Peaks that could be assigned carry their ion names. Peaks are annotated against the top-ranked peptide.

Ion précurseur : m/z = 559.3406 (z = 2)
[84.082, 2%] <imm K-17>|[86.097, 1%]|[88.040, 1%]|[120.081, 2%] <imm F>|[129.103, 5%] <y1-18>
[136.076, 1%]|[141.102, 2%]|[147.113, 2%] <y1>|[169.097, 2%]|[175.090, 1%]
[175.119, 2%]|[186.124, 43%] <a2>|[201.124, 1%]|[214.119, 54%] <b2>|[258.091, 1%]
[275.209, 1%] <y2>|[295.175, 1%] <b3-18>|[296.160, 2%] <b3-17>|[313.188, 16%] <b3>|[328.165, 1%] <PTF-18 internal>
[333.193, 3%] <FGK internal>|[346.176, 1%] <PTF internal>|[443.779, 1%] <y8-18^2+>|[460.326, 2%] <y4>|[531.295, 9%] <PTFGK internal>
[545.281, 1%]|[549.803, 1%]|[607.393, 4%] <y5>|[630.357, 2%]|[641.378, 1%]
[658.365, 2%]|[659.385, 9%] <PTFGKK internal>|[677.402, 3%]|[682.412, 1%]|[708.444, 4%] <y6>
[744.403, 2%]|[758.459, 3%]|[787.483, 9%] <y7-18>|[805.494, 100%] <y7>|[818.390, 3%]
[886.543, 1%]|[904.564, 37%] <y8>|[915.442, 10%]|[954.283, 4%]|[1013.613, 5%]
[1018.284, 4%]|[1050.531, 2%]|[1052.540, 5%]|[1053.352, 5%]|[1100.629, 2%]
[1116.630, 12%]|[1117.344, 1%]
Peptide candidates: {"NVVPTFGKKK": 0.99}
Modifications: none; Monoisotopic mass: 1116.6655 Da; Precursor mass error: +1.0 ppm; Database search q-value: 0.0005; Precursor neutral mass: 1116.667 Da

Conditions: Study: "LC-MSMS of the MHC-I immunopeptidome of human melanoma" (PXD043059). Sample organism: Homo sapiens. The sample: extract: MHC class I immunoprecipitated peptides. Protease treatment was omitted before the peptides were measured. Run on orbitrap.